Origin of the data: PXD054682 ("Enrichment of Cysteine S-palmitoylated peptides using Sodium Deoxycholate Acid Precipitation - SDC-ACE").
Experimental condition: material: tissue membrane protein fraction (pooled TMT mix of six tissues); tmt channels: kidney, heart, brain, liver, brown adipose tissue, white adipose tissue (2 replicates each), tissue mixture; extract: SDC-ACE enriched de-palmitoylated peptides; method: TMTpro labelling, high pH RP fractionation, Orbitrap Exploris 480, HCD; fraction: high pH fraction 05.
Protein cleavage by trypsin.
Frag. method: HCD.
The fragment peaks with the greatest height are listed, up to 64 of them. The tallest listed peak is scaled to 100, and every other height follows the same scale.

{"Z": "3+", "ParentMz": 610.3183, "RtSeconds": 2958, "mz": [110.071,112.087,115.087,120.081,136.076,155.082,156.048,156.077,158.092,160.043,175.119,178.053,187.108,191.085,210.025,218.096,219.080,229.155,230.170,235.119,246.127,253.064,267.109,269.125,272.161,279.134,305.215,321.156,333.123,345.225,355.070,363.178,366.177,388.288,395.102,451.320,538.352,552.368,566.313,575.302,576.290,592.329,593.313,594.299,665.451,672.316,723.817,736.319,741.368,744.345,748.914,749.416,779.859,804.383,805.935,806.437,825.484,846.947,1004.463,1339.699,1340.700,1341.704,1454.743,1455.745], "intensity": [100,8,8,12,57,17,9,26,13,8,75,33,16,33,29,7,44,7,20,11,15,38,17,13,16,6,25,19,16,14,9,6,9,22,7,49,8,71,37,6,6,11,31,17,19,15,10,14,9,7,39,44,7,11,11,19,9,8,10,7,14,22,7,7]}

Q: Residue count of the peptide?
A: 13 amino acid residues.

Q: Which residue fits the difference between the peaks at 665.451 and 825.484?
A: Spacing 160.033 -> cysteine (C) with carbamidomethylation, residue mass 160.031.

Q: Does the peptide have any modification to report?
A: Yes - oxidation on M1, carbamidomethylation on C10 and a TMTpro tag on K13.

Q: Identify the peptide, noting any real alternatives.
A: M[Oxidation]ANPARSPYC[Carbamidomethyl]ITK[TMTpro]
Confidence in the match: 0.99

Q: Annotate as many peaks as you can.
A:
- 552.368: y2
- 136.076: immonium Y
- 451.320: y1
- 219.080: b2
- 749.416: y10++ isotope
- 748.914: y10++
- 191.085: a2
- 593.313: b6-CH4SO
- 305.215: intact tag
- 806.437: y11++ isotope
- 665.451: y3
- 155.082: b2-CH4SO
- 333.123: b3
- 269.125: b3-CH4SO
- 805.935: y11++
- 1004.463: b9
- 825.484: y4
- 366.177: b4-CH4SO
- 112.087: immonium R-NH3
- 744.345: b7